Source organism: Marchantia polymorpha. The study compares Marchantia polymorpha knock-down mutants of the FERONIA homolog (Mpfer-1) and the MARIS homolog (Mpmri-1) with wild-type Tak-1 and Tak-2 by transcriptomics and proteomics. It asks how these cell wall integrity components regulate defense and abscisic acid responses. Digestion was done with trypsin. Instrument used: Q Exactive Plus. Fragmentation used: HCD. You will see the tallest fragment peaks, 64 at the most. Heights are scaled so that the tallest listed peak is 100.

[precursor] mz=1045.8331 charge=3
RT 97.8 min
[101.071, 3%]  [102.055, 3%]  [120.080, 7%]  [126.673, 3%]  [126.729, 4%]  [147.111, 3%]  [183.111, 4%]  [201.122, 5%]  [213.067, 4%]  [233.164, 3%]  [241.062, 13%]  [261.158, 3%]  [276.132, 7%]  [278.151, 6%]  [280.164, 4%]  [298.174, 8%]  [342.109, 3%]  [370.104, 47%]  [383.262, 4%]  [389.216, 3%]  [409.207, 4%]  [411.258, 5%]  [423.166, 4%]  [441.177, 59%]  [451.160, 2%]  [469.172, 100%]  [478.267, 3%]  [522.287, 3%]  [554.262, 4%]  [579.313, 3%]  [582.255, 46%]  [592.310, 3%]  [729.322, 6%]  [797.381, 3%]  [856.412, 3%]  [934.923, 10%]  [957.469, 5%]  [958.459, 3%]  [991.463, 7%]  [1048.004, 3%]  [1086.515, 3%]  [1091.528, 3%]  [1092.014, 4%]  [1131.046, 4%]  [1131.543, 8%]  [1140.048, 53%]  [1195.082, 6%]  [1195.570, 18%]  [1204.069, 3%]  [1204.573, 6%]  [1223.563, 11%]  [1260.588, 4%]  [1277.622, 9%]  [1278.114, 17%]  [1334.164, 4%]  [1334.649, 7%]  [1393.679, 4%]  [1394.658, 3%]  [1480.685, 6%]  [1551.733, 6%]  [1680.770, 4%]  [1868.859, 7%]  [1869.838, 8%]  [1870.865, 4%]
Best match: C(pyrocam)PEVLFQPSLIGMEASGIHETTYNSIMK
Confidence: medium
Peak annotations:
imm. Q: 101.071
imm. E: 102.055
imm. F: 120.080
y1: 147.111
internal-SL-H2O: 183.111
internal-SL: 201.122
a2: 213.067
internal-LF-CO: 233.164
b2: 241.062
internal-LF: 261.158
internal-FQ: 276.132
y2: 278.151
internal-PSL-H2O: 280.164
internal-PSL: 298.174
a3: 342.109
b3: 370.104
internal-LFQ: 389.216
internal-PSLI: 411.258
a4: 441.177
b4-H2O: 451.160
b4: 469.172
y4: 478.267
a5: 554.262
b5: 582.255
y5: 592.310
b6: 729.322
y7: 856.412
y17²⁺: 934.923
y8: 957.469
y18²⁺: 991.463
y19²⁺: 1048.004
y9: 1086.515
y20²⁺: 1091.528
y21-H2O²⁺: 1131.046
y21-H2O²⁺ isotope: 1131.543
y21²⁺: 1140.048
y22-H2O²⁺: 1195.082
y22-NH3²⁺: 1195.570
y22²⁺: 1204.069
y22²⁺ isotope: 1204.573
y10: 1223.563
y23²⁺: 1277.622
y23²⁺ isotope: 1278.114
y24²⁺: 1334.164
y12: 1393.679
y13: 1480.685
y14: 1551.733
y15: 1680.770
y17: 1868.859